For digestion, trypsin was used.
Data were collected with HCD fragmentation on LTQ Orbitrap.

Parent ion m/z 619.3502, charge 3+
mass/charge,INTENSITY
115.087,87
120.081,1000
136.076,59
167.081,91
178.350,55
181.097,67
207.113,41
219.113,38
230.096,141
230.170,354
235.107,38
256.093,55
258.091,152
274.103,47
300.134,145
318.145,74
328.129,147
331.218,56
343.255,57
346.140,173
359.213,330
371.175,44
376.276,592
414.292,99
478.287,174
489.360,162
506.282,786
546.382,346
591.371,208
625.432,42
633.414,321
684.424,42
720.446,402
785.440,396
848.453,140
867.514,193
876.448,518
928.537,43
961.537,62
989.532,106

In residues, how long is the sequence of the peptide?
12 residues long.

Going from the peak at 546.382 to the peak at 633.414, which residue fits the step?
The separation is 87.032, consistent with serine (S) at residue mass 87.032.

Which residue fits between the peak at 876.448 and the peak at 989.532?
Delta = 113.084; match: leucine or isoleucine (L/I) (residue mass 113.084).

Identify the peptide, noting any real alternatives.
* [+229.1629]-EFIPC[+57.0215]IFSSGIK[+229.1629] (99%)

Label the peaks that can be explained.
  376.276 y1+
  489.360 y2+
  546.382 y3+
  633.414 y4+
  720.446 y5+
  867.514 y6+
  359.213 b1+
  506.282 b2+
  876.448 b5+
  989.532 b6+
  331.218 a1+
  478.287 a2+
  591.371 a3+
  848.453 a5+
  961.537 a6+
  207.113 int FS-CO
  230.096 int PC[+57.0215]-CO
  235.107 int FS
  258.091 int PC[+57.0215]
  371.175 int IPC[+57.0215]
  120.081 imm(F)
  230.170 whole tag

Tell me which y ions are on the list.
y1, y2, y3, y4, y5 and y6.

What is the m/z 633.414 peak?
It is y4+ at m/z 633.414: the last 4 residues (SGIK), charge 1+.

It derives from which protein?
Nucleolar pre-ribosomal-associated protein 1 (URB1, O60287, Homo sapiens), residues 222 to 233; number of other genes with the same peptide: 1.

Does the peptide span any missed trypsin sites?
No, none.